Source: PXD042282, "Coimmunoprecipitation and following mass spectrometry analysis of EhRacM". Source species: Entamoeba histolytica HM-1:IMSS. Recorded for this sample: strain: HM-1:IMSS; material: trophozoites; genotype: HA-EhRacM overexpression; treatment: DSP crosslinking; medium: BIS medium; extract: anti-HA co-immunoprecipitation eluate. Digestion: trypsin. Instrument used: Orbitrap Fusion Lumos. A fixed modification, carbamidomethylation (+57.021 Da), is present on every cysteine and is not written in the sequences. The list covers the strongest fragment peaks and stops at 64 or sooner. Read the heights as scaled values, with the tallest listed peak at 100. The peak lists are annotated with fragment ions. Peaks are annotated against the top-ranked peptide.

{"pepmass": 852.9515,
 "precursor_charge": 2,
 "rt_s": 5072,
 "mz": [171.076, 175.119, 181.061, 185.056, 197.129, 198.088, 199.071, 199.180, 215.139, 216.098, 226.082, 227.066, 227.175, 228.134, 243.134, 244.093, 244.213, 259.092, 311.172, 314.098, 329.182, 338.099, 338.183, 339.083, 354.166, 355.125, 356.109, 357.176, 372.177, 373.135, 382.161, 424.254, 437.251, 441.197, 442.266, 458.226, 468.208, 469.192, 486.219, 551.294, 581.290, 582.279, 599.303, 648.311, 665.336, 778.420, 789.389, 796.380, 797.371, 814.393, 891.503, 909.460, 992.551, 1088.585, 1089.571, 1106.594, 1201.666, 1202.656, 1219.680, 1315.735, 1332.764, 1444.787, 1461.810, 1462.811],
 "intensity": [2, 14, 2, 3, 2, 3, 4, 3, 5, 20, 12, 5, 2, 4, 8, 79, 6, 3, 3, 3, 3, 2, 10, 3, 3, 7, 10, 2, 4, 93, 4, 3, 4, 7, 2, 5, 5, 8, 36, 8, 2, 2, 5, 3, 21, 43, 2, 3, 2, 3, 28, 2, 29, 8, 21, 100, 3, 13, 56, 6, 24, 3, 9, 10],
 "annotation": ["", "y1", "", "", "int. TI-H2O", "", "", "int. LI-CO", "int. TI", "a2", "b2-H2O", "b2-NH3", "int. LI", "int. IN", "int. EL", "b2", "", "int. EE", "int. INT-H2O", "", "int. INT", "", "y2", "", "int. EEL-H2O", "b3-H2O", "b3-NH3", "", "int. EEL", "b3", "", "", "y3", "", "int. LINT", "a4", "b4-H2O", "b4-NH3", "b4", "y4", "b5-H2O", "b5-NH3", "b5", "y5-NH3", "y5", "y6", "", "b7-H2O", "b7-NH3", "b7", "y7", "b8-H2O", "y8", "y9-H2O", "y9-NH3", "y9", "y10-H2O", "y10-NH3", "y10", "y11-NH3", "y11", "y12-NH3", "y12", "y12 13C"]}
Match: NEELINTILNNVYR - confident, 99%
PTMs: none
Chemical formula: C74H121N21O25
Calculated monoisotopic mass: 1703.8842 Da
Bond coverage: 12 of 13
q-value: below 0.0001
Species: Entamoeba histolytica
Neutral mass: 1703.888 Da